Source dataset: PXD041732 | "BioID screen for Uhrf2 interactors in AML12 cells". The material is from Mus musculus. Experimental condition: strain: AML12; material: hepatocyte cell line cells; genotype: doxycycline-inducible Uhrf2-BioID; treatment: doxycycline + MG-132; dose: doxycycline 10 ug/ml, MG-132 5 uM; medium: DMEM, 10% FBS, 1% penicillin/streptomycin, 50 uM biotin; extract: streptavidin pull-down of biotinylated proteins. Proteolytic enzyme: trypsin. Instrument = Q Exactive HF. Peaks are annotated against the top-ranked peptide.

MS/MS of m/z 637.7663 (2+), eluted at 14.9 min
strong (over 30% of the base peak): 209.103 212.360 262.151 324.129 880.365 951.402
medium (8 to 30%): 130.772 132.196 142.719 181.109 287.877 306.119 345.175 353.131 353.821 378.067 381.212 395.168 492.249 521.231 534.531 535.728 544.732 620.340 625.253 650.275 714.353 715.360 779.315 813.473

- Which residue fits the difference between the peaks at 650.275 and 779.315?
  The spacing of 129.040 matches glutamate (E), whose residue mass is 129.043.

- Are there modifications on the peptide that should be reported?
  None to report.

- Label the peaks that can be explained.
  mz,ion
262.151,y2+ +SR
521.231,y5+ +SGD
650.275,y6+ +E
779.315,y7+ +E
880.365,y8+ +T
951.402,y9+ +A
544.732,y10++ +H
324.129,b3+ +DAH
395.168,b4+ +A
625.253,b6+ +TE
535.728,y10-H2O++
306.119,b3-H2O+
181.109,int(AH-CO)
209.103,int(AH)

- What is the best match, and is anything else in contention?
  DAHATEESGDSR, 99%

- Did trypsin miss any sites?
  None.

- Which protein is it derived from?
  Cellular tumor antigen p53 (Tp53, P02340), residues 349 to 360 (not unique: other genes encoding it, 3).

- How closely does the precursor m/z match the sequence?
  The error is +0.8 ppm relative to the theoretical m/z of 637.7658.